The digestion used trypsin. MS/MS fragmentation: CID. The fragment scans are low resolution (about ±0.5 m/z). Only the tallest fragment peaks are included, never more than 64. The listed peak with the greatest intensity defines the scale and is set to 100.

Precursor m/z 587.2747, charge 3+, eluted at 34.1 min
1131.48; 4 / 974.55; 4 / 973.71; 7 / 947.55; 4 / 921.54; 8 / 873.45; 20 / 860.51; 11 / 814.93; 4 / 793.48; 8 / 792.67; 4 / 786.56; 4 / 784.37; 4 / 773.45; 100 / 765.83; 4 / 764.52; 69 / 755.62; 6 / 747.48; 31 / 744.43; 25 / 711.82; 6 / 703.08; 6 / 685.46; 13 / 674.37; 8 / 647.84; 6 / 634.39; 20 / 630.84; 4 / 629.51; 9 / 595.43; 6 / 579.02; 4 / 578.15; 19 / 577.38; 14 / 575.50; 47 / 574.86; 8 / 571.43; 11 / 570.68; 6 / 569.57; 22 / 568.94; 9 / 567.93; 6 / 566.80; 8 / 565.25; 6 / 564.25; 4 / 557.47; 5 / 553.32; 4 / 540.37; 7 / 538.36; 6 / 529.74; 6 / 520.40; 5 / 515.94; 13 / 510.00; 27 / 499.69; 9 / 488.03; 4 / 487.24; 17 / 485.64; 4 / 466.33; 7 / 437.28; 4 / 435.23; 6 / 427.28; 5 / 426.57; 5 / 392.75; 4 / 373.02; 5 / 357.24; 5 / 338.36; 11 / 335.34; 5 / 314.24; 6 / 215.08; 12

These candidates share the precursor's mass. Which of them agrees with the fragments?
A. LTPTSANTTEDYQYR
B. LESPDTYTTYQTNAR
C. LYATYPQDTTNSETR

LTPTSANTTEDYQYR, option A.

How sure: 99%
Assigned peaks: {"338.36": "y2", "466.33": "y3", "629.51": "y4", "744.43": "y5", "873.45": "y6", "437.28": "y6++", "538.36": "y8++", "595.43": "y9++", "630.84": "y10++", "674.37": "y11++", "773.45": "y13++", "215.08": "b2", "571.43": "b6", "685.46": "b7", "786.56": "b8", "647.84": "b12++", "793.48": "b14++", "764.52": "y13-H2O++", "553.32": "b6-H2O"}